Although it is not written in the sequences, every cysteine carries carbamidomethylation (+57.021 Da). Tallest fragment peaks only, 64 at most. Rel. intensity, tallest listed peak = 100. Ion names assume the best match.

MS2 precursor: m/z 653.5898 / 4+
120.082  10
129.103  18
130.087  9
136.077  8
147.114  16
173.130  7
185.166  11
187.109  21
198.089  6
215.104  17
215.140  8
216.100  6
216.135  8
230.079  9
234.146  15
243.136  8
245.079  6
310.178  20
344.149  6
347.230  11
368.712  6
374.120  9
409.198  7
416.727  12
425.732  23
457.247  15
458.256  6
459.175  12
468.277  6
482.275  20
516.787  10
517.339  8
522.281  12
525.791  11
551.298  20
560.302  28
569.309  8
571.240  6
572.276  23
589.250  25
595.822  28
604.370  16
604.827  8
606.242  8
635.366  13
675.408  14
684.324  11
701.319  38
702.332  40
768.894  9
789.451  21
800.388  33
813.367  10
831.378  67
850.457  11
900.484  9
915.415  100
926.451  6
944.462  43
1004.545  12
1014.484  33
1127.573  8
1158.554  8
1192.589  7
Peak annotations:
  129.10 y1-18
  130.09 y1-17
  147.11 y1
  198.09 internal-ASG-18
  216.10 internal-ASG
  216.14 y2-18
  234.15 y2
  347.23 y3
  368.71 b6^2+
  409.20 b3
  416.73 b7-18^2+
  425.73 b7^2+
  482.28 b8^2+
  516.79 b9-18^2+
  517.34 y5
  522.28 b4
  525.79 b9^2+
  560.30 b10-18^2+
  569.31 b10^2+
  595.82 b11-18^2+
  604.37 y6
  604.83 b11^2+
  635.37 b5
  675.41 y7
  768.89 b14^2+
  789.45 y8
  850.46 b7
  900.48 y9-17
  1004.55 y10
First choice: RDHLLTNLSSAVNDASQNASGLLSK 99%
Modifications: none | Molecular formula: C108H183N35O40 | Backbone bonds with an ion: 18 of 24 | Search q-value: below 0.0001 | Organism: Trichoplusia ni | Neutral mass: 2610.330 Da | Order not fixed by the main ion series: R1-H3, V12-D14, S16-Q17, G21-L22

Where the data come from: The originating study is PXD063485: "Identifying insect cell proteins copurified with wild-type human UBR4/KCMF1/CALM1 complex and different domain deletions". In terms of species, the sample is from Trichoplusia ni. Recorded for this sample: strain: High Five cells; material: purified recombinant human UBR4/KCMF1/CALM1 complex with copurified insect proteins; extract: HisTrap affinity and size-exclusion purification. For digestion, trypsin was used. Measured on Orbitrap Exploris 480 (HCD).